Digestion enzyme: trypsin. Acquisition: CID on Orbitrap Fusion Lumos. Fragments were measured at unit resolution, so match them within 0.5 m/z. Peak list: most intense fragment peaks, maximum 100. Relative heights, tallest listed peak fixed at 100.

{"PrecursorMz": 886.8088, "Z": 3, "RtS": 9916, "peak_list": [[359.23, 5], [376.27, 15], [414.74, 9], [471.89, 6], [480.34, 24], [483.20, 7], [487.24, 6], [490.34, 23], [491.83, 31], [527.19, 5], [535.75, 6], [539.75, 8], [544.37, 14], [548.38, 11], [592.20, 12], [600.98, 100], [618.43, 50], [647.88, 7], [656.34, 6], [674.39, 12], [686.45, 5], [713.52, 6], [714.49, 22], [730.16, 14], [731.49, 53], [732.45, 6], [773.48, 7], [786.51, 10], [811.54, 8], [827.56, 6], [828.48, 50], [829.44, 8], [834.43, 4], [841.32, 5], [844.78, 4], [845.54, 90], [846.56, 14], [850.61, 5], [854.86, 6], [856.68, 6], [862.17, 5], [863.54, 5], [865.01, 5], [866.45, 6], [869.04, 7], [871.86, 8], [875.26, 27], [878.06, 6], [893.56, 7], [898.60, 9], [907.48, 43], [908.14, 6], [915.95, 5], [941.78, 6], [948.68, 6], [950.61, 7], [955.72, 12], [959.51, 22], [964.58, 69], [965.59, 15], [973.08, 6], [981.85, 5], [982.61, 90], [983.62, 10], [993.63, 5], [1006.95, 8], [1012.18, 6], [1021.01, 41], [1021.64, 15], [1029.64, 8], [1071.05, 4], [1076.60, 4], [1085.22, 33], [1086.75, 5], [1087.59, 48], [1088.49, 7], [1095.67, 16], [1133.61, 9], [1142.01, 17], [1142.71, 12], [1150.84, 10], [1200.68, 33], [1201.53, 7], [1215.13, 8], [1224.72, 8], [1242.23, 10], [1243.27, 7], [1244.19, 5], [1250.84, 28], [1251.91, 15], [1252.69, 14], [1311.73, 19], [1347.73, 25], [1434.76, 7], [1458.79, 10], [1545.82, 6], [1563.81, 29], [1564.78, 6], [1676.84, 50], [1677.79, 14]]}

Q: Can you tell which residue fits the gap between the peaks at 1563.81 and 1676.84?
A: The gap amounts to 113.03; the matching residue is leucine or isoleucine (L/I) at residue mass 113.08.

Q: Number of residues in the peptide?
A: It has 18 residues.

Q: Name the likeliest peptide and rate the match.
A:
- (+229.16)-EQNLNMQLFSEIHNLQNK(+229.16) | 0.99

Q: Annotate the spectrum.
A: 359.23 b1, 376.27 y1, 480.34 b6(2+), 487.24 b2, 490.34 y2, 491.83 y6(2+), 544.37 b7(2+), 548.38 y7(2+), 600.98 b8(2+), 618.43 y3, 656.34 y9(2+), 674.39 b9(2+), 686.45 a4, 713.52 y4-H2O, 714.49 b4 or y4-NH3, 730.16 y10(2+), 731.49 y4, 732.45 y4 isotope, 773.48 b11-H2O(2+), 786.51 y11(2+), 811.54 b5-NH3, 827.56 y5-H2O, 828.48 b5, 829.44 b5 isotope, 845.54 y5, 846.56 y5 isotope, 850.61 y12(2+), 898.60 b13-H2O(2+), 907.48 b13(2+), 915.95 y13(2+), 955.72 b14-H2O(2+), 959.51 b6, 964.58 b14(2+) or y6-H2O, 973.08 y14(2+), 982.61 y6, 983.62 y6 isotope, 1021.01 b15(2+), 1029.64 y15(2+), 1085.22 b16(2+), 1086.75 y16(2+), 1087.59 b7, 1088.49 b7 isotope, 1095.67 y7, 1150.84 y17(2+), 1200.68 b8, 1201.53 b8 isotope, 1224.72 y8, 1311.73 y9, 1347.73 b9, 1434.76 b10, 1458.79 y10, 1545.82 b11-H2O, 1563.81 b11, 1564.78 b11 isotope, 1676.84 b12, 1677.79 b12 isotope

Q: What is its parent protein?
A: CDK5 regulatory subunit-associated protein 2 (CDK5RAP2, Q96SN8), residues 1216 to 1233.

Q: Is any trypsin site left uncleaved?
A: There are none.